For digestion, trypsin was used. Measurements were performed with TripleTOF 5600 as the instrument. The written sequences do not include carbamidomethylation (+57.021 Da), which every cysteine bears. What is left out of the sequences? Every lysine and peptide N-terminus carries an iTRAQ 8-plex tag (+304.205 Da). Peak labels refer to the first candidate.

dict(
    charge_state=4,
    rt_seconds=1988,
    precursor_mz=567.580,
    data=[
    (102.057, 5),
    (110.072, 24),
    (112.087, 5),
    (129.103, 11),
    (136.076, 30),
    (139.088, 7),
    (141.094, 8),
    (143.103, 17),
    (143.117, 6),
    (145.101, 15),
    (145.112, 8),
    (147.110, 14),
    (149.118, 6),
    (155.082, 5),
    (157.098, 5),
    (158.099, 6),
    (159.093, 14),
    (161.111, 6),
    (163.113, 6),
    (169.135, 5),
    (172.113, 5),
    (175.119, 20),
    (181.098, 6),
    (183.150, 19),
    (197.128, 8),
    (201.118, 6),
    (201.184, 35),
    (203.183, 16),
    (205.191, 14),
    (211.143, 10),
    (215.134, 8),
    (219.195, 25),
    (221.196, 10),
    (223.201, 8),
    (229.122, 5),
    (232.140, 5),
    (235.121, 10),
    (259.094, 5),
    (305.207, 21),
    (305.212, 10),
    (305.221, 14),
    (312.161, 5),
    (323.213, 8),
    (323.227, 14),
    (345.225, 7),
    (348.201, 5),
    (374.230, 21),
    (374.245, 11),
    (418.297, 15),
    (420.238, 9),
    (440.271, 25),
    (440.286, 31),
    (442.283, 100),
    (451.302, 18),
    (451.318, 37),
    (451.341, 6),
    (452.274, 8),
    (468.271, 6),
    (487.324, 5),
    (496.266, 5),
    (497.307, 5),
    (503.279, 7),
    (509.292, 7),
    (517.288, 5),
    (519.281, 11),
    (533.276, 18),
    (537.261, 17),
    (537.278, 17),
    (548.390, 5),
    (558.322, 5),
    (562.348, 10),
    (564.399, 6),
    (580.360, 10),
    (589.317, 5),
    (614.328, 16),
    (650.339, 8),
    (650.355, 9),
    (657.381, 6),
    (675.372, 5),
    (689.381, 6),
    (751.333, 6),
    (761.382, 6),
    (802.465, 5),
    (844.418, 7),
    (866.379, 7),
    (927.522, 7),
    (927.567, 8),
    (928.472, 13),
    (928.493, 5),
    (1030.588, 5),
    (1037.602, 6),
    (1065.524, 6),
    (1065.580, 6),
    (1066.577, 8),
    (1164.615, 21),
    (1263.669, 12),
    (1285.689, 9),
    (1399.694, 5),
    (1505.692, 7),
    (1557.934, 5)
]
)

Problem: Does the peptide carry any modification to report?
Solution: No, nothing to report.

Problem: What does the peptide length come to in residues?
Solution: Peptide length = 15 residues.

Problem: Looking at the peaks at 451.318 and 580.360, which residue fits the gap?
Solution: A difference of 129.042 is observed; it matches glutamate (E), residue mass 129.043.

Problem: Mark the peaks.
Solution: y1 451.318, imm. Y 136.076, imm. H 110.072, b8 1164.615, b7(2+) 533.276, b9 1263.669, whole tag 305.212, y2 580.360, y2-18 562.348, b1 452.274, b7 1065.524, b6 928.493

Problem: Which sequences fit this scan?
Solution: FGQYAGHVVPTILEK
ID confidence: 0.99

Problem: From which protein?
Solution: TOG domain-containing protein (CKAP5, A0ABI7XVF3), residues 355 to 369.

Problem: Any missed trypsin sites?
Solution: Missed cleavages: none.